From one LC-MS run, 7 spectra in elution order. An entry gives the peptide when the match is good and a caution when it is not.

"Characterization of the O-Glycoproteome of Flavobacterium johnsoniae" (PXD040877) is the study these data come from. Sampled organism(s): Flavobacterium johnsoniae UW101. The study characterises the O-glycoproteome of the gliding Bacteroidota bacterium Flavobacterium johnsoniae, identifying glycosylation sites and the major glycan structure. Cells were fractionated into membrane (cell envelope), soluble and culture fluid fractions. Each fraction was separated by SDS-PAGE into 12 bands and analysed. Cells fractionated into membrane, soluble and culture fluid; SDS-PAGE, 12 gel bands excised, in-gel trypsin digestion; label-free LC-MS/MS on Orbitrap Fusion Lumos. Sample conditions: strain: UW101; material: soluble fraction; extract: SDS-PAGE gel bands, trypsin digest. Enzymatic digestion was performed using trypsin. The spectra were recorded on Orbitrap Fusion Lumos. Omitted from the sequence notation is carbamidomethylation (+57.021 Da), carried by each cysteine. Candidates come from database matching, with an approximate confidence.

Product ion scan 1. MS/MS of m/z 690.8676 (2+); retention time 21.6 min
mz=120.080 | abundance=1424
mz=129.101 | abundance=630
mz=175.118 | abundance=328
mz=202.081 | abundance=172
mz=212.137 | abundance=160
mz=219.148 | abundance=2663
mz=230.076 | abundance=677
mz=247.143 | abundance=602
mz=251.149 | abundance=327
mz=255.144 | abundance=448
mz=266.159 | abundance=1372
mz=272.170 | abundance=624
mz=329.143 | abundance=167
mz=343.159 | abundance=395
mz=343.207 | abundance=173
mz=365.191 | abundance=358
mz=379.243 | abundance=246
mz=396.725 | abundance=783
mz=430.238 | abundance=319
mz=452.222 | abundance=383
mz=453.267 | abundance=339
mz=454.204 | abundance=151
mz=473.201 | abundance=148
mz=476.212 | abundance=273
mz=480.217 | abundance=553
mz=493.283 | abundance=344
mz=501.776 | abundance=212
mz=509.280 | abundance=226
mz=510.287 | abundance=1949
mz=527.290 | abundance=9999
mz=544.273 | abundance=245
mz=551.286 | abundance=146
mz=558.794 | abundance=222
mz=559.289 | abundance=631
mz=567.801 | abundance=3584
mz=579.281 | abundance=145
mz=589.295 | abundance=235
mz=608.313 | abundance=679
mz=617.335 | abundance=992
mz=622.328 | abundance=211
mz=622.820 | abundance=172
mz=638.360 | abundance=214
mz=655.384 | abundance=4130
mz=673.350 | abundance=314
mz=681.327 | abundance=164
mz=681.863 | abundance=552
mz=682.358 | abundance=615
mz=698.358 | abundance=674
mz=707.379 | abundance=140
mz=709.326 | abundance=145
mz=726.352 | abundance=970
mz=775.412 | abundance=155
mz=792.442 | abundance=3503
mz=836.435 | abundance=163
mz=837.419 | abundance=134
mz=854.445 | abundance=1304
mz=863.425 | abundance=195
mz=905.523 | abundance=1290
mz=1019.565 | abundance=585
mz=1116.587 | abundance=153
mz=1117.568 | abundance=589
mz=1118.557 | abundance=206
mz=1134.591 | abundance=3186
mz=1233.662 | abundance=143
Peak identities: 175.118: y1 | 272.170: y2 | 343.207: y3 | 430.238: y4 | 527.290: y5 | 655.384: y6 | 792.442: y7 | 396.725: y7 2+ | 905.523: y8 | 453.267: y8 2+ | 1019.565: y9 | 510.287: y9 2+ | 1134.591: y10 | 567.801: y10 2+ | 1233.662: y11 | 617.335: y11 2+ | 247.143: b2 | 476.212: b4 | 589.295: b5 | 726.352: b6 | 854.445: b7 | 255.144: y2-NH3 | 509.280: y5-H2O | 638.360: y6-NH3 | 775.412: y7-NH3 | 501.776: y9-NH3 2+ | 1116.587: y10-H2O | 1117.568: y10-NH3 | 558.794: y10-H2O 2+ | 559.289: y10-NH3 2+ | 709.326: b6-NH3 | 836.435: b7-H2O | 837.419: b7-NH3 | 219.148: a2 | 698.358: a6 | 681.863: precursor-H2O 2+ | 682.358: precursor-NH3 2+ | 202.081: internal N(deam)N-CO | 230.076: internal N(deam)N | 251.149: internal LH | 266.159: internal HK | 329.143: internal VN(deam)N | 343.159: internal N(deam)NL | 365.191: internal NLH | 379.243: internal LHK | 480.217: internal N(deam)NLH | 493.283: internal NLHK | 120.080: imm(F)
Top hit: FVN(deam)NLHKPSAPR, 99%
Elemental formula: C62H97N19O17 | Theoretical neutral mass: 1379.7310 Da | Explained intensity: 92% | Bonds covered: 11 of 11

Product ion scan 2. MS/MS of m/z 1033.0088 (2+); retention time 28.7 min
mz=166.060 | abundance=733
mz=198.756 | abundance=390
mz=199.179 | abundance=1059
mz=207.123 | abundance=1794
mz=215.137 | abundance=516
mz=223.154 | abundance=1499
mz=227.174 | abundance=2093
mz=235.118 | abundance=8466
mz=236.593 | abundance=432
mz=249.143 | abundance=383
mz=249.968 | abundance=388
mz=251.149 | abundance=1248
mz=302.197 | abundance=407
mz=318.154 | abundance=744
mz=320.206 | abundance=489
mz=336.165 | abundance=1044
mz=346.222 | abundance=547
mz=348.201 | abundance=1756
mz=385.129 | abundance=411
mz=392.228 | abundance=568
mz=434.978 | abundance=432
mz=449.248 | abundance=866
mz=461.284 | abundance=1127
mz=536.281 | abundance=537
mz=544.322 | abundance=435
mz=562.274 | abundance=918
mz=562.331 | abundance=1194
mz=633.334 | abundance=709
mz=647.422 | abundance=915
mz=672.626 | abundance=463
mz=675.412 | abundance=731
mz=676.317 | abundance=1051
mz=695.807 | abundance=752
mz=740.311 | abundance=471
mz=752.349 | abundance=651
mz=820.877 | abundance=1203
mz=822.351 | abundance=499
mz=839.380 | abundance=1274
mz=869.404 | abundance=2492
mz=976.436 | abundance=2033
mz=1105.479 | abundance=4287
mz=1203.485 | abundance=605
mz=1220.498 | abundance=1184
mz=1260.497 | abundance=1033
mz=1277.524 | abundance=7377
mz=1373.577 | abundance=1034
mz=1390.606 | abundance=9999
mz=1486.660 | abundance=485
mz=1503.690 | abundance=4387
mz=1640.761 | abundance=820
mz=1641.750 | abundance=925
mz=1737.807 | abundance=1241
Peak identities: 562.274: y4 | 676.317: y5 | 839.380: y6 | 976.436: y7 | 1105.479: y8 | 1220.498: y9 | 1277.524: y10 | 1390.606: y11 | 695.807: y11 2+ | 1503.690: y12 | 752.349: y12 2+ | 1640.761: y13 | 820.877: y13 2+ | 1737.807: y14 | 869.404: y14 2+ | 227.174: b2 | 562.331: b5 | 675.412: b6 | 822.351: y6-NH3 | 1203.485: y9-NH3 | 1260.497: y10-NH3 | 1373.577: y11-NH3 | 1486.660: y12-NH3 | 544.322: b5-H2O | 199.179: a2 | 647.422: a6 | 207.123: internal PH-CO | 215.137: internal LT | 223.154: internal HI-CO | 235.118: internal PH | 251.149: internal HI | 318.154: internal TPH-H2O | 336.165: internal TPH | 348.201: internal PHI | 449.248: internal LTPH | 461.284: internal PHIL | 633.334: internal PHILGD
Top hit: ILTPHILGDEHYNCAQR(me2), 85%
Elemental formula: C90H141N27O27S | Theoretical neutral mass: 2064.0211 Da | Explained intensity: 90% | Bonds covered: 12 of 16

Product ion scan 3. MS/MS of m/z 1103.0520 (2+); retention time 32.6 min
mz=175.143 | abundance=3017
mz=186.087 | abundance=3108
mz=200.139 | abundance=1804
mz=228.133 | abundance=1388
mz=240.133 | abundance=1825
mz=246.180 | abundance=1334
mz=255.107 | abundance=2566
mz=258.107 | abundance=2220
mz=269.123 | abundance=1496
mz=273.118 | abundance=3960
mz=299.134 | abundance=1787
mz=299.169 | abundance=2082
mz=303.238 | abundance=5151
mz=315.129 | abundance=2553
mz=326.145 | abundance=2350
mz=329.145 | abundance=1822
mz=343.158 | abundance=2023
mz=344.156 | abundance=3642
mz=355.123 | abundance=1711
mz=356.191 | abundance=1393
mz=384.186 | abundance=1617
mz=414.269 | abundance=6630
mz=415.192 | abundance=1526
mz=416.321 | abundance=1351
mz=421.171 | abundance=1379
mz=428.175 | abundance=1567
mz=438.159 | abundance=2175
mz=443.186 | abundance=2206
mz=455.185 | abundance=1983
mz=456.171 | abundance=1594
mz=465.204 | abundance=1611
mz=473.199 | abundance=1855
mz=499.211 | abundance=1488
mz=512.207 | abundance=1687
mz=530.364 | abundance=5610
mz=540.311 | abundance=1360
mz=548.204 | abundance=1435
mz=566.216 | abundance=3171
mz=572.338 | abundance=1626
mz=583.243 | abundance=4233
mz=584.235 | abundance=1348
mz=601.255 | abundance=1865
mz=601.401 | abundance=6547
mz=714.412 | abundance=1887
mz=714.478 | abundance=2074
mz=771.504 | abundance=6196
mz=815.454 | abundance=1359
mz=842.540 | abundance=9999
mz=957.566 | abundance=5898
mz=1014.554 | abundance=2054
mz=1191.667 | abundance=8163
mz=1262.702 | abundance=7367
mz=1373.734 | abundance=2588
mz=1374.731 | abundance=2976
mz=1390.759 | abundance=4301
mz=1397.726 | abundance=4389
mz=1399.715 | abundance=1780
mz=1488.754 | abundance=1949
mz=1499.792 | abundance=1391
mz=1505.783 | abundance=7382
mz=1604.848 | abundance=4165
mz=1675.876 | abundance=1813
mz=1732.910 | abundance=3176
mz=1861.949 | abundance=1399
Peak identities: 175.143: y1 | 303.238: y2 | 416.321: y3 | 530.364: y4 | 601.401: y5 | 714.478: y6 | 771.504: y7 | 842.540: y8 | 957.566: y9 | 1191.667: y11 | 1262.702: y12 | 1390.759: y13 | 1505.783: y14 | 1604.848: y15 | 1675.876: y16 | 1732.910: y17 | 1861.949: y18 | 273.118: b3 | 344.156: b4 | 473.199: b5 | 601.255: b7 | 1373.734: y13-NH3 | 1488.754: y14-NH3 | 255.107: b3-H2O | 326.145: b4-H2O | 455.185: b5-H2O | 456.171: b5-NH3 | 512.207: b6-H2O | 583.243: b7-H2O | 584.235: b7-NH3 | 186.087: internal NA | 200.139: internal NI-CO | 228.133: internal NI | 258.107: internal AEG | 299.169: internal IAN | 315.129: internal NAE | 329.145: internal AEGA | 343.158: internal VDQ | 356.191: internal GIAN | 421.171: internal ASFD | 1374.731: y13-NH3 isotope
Top hit: GTNAEGAVDQASFDAGIANIKK(me2), 50%; or GTNAEGAVDQASFDAGIANIK(me2)K, 40%

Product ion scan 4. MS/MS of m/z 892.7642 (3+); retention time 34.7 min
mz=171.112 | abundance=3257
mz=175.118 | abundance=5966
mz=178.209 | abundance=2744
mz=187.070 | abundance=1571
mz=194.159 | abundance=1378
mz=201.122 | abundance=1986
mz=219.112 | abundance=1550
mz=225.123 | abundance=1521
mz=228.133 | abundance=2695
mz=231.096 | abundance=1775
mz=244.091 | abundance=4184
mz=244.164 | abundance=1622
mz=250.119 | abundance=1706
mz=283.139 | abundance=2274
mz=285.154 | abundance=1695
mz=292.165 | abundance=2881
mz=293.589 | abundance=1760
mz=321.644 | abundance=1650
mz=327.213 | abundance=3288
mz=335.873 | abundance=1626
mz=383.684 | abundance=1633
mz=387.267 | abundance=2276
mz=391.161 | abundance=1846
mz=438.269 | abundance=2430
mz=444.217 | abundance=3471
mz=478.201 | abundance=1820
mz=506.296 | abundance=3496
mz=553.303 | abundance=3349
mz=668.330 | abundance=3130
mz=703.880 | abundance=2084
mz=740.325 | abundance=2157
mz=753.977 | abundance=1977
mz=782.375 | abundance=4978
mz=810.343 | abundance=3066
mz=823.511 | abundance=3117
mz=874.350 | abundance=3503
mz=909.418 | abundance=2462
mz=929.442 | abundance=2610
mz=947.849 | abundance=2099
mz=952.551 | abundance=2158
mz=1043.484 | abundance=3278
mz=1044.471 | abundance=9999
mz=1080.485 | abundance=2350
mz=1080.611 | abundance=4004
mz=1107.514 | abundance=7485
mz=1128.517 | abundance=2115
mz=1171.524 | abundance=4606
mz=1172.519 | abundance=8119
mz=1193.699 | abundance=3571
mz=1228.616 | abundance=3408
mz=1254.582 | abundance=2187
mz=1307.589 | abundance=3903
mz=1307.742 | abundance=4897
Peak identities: 438.269: y3 | 1228.616: y10 | 171.112: b2 | 327.213: b3 | 553.303: b5 | 668.330: b6 | 782.375: b7 | 929.442: b8 | 1044.471: b9 | 1172.519: b10 | 391.161: internal FDQ
Top hit: AVRPEN(deam)NFDQYIGEVNYIDYKK, 70%; or AVRPENN(deam)FDQYIGEVNYIDYKK, 15%

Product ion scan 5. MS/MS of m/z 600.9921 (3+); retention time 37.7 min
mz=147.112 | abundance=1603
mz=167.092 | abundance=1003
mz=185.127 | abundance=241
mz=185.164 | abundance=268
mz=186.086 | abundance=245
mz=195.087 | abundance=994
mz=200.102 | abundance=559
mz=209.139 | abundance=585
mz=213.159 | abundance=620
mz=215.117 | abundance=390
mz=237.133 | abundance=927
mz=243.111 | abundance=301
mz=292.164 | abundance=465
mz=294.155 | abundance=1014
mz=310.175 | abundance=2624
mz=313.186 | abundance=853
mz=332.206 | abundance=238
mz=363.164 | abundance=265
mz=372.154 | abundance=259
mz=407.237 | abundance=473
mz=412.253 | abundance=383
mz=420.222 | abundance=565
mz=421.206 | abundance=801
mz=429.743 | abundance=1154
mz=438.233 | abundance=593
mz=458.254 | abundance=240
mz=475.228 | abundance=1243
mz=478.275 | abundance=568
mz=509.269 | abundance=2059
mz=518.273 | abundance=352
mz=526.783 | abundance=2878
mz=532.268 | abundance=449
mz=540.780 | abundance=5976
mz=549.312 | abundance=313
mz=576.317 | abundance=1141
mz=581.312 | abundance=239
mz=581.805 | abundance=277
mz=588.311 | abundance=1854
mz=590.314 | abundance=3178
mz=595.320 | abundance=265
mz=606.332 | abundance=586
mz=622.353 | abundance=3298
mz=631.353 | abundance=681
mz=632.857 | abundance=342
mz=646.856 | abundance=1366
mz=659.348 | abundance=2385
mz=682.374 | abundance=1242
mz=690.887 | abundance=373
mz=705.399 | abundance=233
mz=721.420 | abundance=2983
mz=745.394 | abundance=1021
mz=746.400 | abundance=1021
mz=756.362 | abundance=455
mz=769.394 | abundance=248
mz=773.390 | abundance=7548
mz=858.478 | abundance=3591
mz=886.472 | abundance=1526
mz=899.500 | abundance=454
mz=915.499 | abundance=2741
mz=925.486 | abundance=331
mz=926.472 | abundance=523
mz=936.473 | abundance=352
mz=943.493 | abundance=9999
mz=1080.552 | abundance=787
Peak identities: 147.112: y1 | 310.175: y2 | 438.233: y3 | 509.269: y4 | 622.353: y5 | 721.420: y6 | 858.478: y7 | 429.743: y7 2+ | 915.499: y8 | 458.254: y8 2+ | 475.228: b3 | 588.311: b4 | 659.348: b5 | 773.390: b6 | 886.472: b7 | 943.493: b8 | 1080.552: b9 | 540.780: b9 2+ | 590.314: b10 2+ | 646.856: b11 2+ | 682.374: b12 2+ | 746.400: b13 2+ | 292.164: y2-H2O | 420.222: y3-H2O | 421.206: y3-NH3 | 756.362: b6-NH3 | 925.486: b8-H2O | 926.472: b8-NH3 | 532.268: b9-NH3 2+ | 581.312: b10-H2O 2+ | 581.805: b10-NH3 2+ | 631.353: a5 | 745.394: a6 | 595.320: precursor-NH3 3+ | 167.092: internal GH-CO | 185.127: internal LA | 185.164: internal VI-CO | 186.086: internal AN | 195.087: internal GH | 200.102: internal AQ | 209.139: internal HV-CO | 213.159: internal VI | 237.133: internal HV | 294.155: internal GHV | 313.186: internal IAQ | 363.164: internal AQY | 407.237: internal IGHV | 412.253: internal LANI
Top hit: (ac)-RFELANIGHVIAQYK, 65%

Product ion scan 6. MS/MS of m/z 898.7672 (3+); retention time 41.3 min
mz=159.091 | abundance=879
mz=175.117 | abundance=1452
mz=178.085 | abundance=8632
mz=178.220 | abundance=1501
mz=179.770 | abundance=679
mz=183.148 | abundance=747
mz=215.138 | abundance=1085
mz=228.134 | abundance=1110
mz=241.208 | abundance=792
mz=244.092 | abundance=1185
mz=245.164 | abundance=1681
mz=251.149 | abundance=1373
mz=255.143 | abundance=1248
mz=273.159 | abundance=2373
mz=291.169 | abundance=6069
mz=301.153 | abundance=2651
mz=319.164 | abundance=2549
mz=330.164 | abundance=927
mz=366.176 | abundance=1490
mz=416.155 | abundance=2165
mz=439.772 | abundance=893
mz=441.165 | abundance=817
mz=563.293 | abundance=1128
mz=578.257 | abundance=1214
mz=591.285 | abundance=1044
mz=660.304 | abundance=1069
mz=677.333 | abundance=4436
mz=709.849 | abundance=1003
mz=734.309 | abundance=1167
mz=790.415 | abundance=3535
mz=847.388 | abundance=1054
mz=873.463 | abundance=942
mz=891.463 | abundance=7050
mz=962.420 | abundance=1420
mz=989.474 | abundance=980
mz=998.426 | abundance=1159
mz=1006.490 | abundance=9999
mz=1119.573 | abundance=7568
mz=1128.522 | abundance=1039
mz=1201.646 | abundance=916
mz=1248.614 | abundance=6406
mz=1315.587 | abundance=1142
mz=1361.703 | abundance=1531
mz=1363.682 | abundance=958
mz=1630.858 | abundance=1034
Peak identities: 175.117: y1 | 563.293: y5 | 677.333: y6 | 790.415: y7 | 891.463: y8 | 1006.490: y9 | 1119.573: y10 | 1248.614: y11 | 1361.703: y12 | 319.164: b2 | 734.309: b5 | 847.388: b6 | 962.420: b7 | 255.143: y2-NH3 | 660.304: y6-NH3 | 330.164: y6-H2O 2+ | 301.153: b2-H2O | 1315.587: b10-H2O | 178.085: a1 | 291.169: a2 | 215.138: internal TI | 228.134: internal IN | 244.092: internal DQ | 251.149: internal HL | 366.176: internal DHL | 416.155: internal YDH
Top hit: (ac)-YLYDHLDKDQLEIDTINFSGPR, 85%
Elemental formula: C121H180N30O40 | Theoretical neutral mass: 2693.2973 Da | Explained intensity: 79% | Bonds covered: 13 of 21

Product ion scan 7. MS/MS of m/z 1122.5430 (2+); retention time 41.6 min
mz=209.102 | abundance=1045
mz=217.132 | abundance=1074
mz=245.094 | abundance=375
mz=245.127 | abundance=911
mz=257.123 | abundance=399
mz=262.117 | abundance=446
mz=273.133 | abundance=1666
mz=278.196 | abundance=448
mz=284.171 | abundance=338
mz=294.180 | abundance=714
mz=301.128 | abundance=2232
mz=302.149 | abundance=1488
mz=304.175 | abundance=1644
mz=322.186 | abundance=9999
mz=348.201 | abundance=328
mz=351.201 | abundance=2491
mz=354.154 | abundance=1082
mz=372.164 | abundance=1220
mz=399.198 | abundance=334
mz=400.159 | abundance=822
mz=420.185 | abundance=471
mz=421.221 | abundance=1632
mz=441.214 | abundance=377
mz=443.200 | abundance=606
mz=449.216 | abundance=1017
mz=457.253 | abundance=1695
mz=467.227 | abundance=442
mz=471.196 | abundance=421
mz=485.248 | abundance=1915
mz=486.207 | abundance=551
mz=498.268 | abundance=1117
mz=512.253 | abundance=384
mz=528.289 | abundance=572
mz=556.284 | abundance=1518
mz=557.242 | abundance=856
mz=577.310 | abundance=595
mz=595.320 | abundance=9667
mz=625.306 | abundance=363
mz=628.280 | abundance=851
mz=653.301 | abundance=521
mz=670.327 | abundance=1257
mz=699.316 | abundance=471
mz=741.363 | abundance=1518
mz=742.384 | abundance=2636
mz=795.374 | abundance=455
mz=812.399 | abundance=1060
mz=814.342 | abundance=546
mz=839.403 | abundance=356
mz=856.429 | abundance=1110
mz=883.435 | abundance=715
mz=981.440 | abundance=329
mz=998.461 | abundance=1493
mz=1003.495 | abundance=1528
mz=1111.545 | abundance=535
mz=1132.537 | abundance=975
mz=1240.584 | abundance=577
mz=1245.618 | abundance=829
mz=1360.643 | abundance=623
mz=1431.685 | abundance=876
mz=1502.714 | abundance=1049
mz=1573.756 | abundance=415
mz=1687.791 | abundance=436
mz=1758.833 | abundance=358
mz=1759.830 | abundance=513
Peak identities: 294.180: y2 | 351.201: y3 | 498.268: y4 | 595.320: y5 | 742.384: y6 | 856.429: y7 | 1003.495: y8 | 1132.537: y9 | 1245.618: y10 | 1360.643: y11 | 1431.685: y12 | 1502.714: y13 | 1573.756: y14 | 1687.791: y15 | 1758.833: y16 | 322.186: b3 | 485.248: b4 | 556.284: b5 | 670.327: b6 | 741.363: b7 | 812.399: b8 | 883.435: b9 | 998.461: b10 | 1111.545: b11 | 1240.584: b12 | 839.403: y7-NH3 | 304.175: b3-H2O | 653.301: b6-NH3 | 795.374: b8-NH3 | 981.440: b10-NH3 | 457.253: a4 | 528.289: a5 | 209.102: internal AH | 217.132: internal FP-CO | 245.127: internal FP | 257.123: internal ANA | 262.117: internal FN | 273.133: internal HY-CO | 301.128: internal HY | 302.149: internal PFG | 372.164: internal AHY | 420.185: internal YANA | 443.200: internal AHYA | 449.216: internal FPFG | 486.207: internal HYAN | 1759.830: y16 isotope
Top hit: LAHYANAAADIEFNFPFGFK as its M+1 isotope, 99%
Elemental formula: C108H147N25O28 | Theoretical neutral mass: 2242.0847 Da | Explained intensity: 86% | Bonds covered: 16 of 19